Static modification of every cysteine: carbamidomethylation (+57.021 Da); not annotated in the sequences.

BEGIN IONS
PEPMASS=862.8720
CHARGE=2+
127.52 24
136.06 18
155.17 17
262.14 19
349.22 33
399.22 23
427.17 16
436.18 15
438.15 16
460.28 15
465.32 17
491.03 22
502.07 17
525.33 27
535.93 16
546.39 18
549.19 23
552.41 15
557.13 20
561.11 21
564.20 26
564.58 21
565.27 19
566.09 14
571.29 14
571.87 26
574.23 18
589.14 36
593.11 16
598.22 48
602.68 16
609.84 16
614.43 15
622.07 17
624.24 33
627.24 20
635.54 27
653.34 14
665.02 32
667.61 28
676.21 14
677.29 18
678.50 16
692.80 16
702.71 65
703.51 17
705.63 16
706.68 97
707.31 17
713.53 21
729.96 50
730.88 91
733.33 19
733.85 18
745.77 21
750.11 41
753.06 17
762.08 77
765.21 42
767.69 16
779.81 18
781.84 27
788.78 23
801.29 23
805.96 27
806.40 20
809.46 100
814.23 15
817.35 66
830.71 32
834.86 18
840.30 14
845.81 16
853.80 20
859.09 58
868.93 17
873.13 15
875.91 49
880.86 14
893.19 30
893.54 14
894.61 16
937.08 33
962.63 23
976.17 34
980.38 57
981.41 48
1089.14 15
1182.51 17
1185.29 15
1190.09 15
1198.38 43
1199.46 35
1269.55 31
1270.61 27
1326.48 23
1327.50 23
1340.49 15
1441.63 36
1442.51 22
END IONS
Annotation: 262.14 y2 +SR, 349.22 y3 +S, 564.20 y5 +SQ, 677.29 y6 +I, 806.40 y7 +E, 893.19 y8 +S, 980.38 y9 +S, 1198.38 y10 +W[+31.9898], 1269.55 y11 +A, 635.54 y11(2+), 1326.48 y12 +G, 1441.63 y13 +D, 155.17 b2 +GP, 399.22 b4 +ED, 438.15 b5-18, 814.23 b8-18, 853.80 precursor-18(2+), 1199.46 y10 iso1, 1270.61 y11 iso1, 1327.50 y12 iso1, 1442.51 y13 iso1
Match: GPEDGAW[+31.9898]SSEISQSSR
Reliability: 90%
Theoretical neutral mass: 1723.7285 Da; Mass error: +0.5 ppm; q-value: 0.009; Organism: Trichodesmium erythraeum

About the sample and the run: In terms of species, the sample is from Trichodesmium erythraeum IMS101. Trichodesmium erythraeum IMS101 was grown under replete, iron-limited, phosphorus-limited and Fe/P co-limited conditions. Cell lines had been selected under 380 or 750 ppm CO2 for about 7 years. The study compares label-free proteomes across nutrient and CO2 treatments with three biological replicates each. Proteins extracted, embedded in polyacrylamide tube gel, reduced, alkylated, trypsin digested, peptides extracted; label-free LC-MS/MS on Orbitrap Fusion. Experimental condition: strain: IMS101. The protease used was trypsin. The experiment used Orbitrap Fusion as its mass spectrometer. The fragment scans are low resolution (about ±0.5 m/z).